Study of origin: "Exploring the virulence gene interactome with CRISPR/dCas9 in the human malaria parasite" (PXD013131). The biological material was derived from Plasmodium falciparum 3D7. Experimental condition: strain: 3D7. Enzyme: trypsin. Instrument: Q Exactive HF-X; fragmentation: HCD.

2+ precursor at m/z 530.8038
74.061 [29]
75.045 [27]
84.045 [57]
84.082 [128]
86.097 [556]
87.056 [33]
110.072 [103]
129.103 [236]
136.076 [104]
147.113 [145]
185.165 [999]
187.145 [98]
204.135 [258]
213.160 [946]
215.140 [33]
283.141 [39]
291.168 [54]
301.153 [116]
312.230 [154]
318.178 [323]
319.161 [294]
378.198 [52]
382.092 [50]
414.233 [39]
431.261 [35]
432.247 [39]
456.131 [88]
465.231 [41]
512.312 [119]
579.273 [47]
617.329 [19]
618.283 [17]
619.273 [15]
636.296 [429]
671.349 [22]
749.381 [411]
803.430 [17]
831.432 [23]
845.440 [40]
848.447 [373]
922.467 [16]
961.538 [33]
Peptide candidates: {"VLVIGNSSSGK": 0.99}
Chemical formula: C45H81N13O16; Monoisotopic mass: 1059.5924 Da; Cleavages seen: 10 of 10; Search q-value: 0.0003; Organism: Plasmodium falciparum; Neutral mass: 1059.593 Da; Order not fixed by the main ion series: none
Fragment matches: imm K-NH3 (84.082), imm L/I (86.097), imm N (87.056), y1-H2O (129.103), y1 (147.113), a2 (185.165), y2 (204.135), b2 (213.160), y3 (291.168), b3 (312.230), y4 (378.198), y5 (465.231), y6 (579.273), y7-H2O (618.283), y7-NH3 (619.273), y7 (636.296), y8 (749.381), y9-NH3 (831.432), y9 (848.447), y10 (961.538)